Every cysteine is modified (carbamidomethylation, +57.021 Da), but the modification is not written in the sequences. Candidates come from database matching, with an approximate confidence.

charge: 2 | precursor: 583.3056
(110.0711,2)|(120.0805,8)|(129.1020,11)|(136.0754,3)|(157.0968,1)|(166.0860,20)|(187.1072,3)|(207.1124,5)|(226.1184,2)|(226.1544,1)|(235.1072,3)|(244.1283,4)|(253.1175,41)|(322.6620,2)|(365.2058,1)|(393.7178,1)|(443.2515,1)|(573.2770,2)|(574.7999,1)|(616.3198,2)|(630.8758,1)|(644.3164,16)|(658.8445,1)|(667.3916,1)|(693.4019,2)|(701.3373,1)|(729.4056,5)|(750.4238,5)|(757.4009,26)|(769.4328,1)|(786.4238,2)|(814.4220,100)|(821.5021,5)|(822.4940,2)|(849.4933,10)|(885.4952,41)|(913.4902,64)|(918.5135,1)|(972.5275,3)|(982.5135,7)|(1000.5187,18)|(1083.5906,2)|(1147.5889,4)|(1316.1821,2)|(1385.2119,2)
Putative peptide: M[Oxidation]PRTAALGVSF [99%]
Chemical formula: C51H84N14O15S | Theoretical neutral mass: 1164.5961 Da | Error: +0.4 ppm | Intensity explained: 91% | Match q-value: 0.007
Assignments:
(110.0711,2) "none"|(120.0805,8) "Imm-F"|(129.1020,11) "int. GV-CO"|(136.0754,3) "none"|(157.0968,1) "int. GV"|(166.0860,20) "y1"|(187.1072,3) "int. VS"|(207.1124,5) "none"|(226.1184,2) "int. TAA-H2O"|(226.1544,1) "none"|(235.1072,3) "y2-H2O"|(244.1283,4) "int. TAA"|(253.1175,41) "y2"|(322.6620,2) "b6++"|(365.2058,1) "none"|(393.7178,1) "none"|(443.2515,1) "none"|(573.2770,2) "b5"|(574.7999,1) "none"|(616.3198,2) "a6"|(630.8758,1) "none"|(644.3164,16) "b6"|(658.8445,1) "none"|(667.3916,1) "none"|(693.4019,2) "b7-CH4SO"|(701.3373,1) "none"|(729.4056,5) "a7"|(750.4238,5) "b8-CH4SO"|(757.4009,26) "b7"|(769.4328,1) "none"|(786.4238,2) "a8"|(814.4220,100) "b8"|(821.5021,5) "none"|(822.4940,2) "none"|(849.4933,10) "b9-CH4SO"|(885.4952,41) "a9"|(913.4902,64) "b9"|(918.5135,1) "none"|(972.5275,3) "a10"|(982.5135,7) "b10-H2O"|(1000.5187,18) "b10"|(1083.5906,2) "none"|(1147.5889,4) "none"|(1316.1821,2) "none"|(1385.2119,2) "none"

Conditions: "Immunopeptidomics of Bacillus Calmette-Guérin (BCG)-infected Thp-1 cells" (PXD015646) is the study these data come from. The study looks for mycobacterial peptides presented by HLA molecules on THP-1 macrophages infected with BCG, to find new tuberculosis vaccine antigens. HLA class I (W6/32) peptides were eluted from infected cells under several conditions (live or heat-killed BCG, with or without IFN-gamma plus anti-IL10, harvested at 1 or 7 days). Each sample was split into two HPLC fraction pools. Conditions of this sample: organism: Homo sapiens infected with Mycobacterium bovis BCG; strain: THP-1; material: macrophage-like cells (PMA-differentiated); treatment: infection with BCG-GFP; extract: HLA class I-bound peptides (W6/32 immunoprecipitation); fraction: pooled even HPLC fractions. Data were acquired on peptides that had not been treated with a protease. Spectra from Orbitrap Fusion Lumos.